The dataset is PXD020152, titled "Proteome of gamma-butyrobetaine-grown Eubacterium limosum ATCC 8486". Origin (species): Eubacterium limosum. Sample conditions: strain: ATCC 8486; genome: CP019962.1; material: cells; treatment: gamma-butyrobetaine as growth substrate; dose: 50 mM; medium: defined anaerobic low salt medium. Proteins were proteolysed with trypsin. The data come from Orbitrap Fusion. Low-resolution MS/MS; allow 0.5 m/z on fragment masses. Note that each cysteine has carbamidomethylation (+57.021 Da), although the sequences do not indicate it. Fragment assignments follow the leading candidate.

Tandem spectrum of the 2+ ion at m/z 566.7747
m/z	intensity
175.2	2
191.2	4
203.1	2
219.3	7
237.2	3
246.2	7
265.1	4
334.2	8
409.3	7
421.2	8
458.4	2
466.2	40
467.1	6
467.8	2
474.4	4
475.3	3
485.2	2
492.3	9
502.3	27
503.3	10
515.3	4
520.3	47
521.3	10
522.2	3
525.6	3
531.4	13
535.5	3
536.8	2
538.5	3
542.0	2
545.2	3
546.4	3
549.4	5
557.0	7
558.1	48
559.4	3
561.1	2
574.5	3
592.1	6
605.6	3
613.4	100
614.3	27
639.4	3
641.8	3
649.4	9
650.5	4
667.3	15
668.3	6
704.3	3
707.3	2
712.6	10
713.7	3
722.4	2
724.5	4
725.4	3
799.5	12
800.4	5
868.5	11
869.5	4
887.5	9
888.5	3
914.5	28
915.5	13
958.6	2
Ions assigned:
| m/z | ion |
|---|---|
| 175.2 | y1 |
| 191.2 | a2 |
| 219.3 | b2 |
| 246.2 | y2 |
| 334.2 | b3 |
| 409.3 | y3 |
| 421.2 | b4 |
| 466.2 | y4 |
| 467.1 | y4 13C |
| 492.3 | a5 |
| 502.3 | b5-H2O |
| 503.3 | b5-H2O 13C |
| 520.3 | b5 |
| 521.3 | b5 13C |
| 531.4 | y9²⁺ |
| 558.1 | p-H2O²⁺ |
| 613.4 | y5 |
| 614.3 | y5 13C |
| 639.4 | a6 |
| 649.4 | b6-H2O |
| 650.5 | b6-H2O 13C |
| 667.3 | b6 |
| 668.3 | b6 13C |
| 712.6 | y6 |
| 713.7 | y6 13C |
| 724.5 | b7 |
| 799.5 | y7 |
| 800.4 | y7 13C |
| 887.5 | b8 |
| 888.5 | b8 13C |
| 914.5 | y8 |
| 915.5 | y8 13C |
| 958.6 | b9 |
Best match: AFDSVFGYAR, probability 0.99
Modifications: none | Precursor mass error: -0.1 ppm | Explained intensity: 83% | Protein: 4-hydroxy-tetrahydrodipicolinate reductase (dapB, A0AAC9QUP7) | Precursor neutral mass: 1131.535 Da | Order not fixed by the main ion series: none